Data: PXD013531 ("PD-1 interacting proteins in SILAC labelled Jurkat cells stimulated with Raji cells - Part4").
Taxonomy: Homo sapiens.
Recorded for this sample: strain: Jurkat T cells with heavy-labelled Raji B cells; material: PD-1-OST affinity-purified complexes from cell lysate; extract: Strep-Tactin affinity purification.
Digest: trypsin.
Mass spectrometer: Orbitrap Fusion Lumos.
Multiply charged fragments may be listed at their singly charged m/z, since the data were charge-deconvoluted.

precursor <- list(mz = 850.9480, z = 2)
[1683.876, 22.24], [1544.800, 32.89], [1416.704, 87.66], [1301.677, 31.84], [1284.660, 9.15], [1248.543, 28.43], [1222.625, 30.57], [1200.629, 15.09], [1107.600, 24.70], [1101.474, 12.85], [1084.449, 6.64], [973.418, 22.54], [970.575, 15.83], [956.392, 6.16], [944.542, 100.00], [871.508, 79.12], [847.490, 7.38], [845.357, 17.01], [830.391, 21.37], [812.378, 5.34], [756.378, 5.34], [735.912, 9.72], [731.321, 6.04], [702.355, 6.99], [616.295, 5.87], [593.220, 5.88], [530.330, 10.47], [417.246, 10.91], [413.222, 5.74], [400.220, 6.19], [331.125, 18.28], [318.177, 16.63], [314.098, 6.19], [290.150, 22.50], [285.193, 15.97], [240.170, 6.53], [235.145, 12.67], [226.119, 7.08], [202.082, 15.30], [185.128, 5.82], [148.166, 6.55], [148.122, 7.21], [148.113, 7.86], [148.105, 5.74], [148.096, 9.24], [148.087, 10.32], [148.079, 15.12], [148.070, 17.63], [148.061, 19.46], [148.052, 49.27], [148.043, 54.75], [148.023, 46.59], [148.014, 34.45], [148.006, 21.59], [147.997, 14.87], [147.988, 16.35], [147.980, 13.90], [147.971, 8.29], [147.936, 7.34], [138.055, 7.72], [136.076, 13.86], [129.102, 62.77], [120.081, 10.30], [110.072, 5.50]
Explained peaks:
mz,ion
1416.704,y13
871.508,y8
129.102,a1
1544.800,y14
1301.677,y12
830.391,b7
318.177,y3
285.193,b2
970.575,y9
1200.629,y11
417.246,y4
530.330,y5
1284.660,b11
400.220,b3
731.321,b6
616.295,b5
812.378,b7-H2O
ID: [+57.0215]-VKDTDDVPMILVGNK
ID confidence: fair, 70%
Lower-ranked matches: VK[+57.0215]DTDDVPMILVGNK (speculative, 10%)
These differ only in where the modification sits.
Measured neutral mass: 1699.881 Da